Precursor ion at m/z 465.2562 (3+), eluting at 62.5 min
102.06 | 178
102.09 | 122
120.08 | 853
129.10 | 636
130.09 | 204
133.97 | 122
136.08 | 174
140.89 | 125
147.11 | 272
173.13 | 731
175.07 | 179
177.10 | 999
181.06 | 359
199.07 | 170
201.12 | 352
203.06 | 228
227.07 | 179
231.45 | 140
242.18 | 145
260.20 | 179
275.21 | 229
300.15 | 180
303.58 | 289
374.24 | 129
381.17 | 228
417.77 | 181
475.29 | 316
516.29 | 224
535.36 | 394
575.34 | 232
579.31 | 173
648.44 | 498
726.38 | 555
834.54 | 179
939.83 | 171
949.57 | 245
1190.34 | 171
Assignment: EDSLDSVLFLKK
Certainty: secure
PTMs: none | Elemental formula: C63H104N14O21 | Theoretical neutral mass: 1392.7500 Da | Explained intensity: 44% | Bonds covered: 7 of 11
Peak labels: 102.06 = a1+; 120.08 = imm. F; 129.10 = y1-H2O+; 130.09 = y1-NH3+; 147.11 = y1+; 227.07 = b2-H2O+; 275.21 = y2+; 374.24 = int(LFL); 417.77 = y7++; 475.29 = y8++; 535.36 = y4+; 575.34 = y10++; 648.44 = y5+; 834.54 = y7+; 949.57 = y8+

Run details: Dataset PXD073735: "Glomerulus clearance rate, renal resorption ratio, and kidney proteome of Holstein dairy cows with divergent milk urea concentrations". Source organism: Bos taurus. Conditions of this sample: strain: German Holstein; material: kidney cortex and medulla; medium: total mixed ration, 15% crude protein. Protease for the digest: trypsin. The peptides were measured on Q Exactive HF.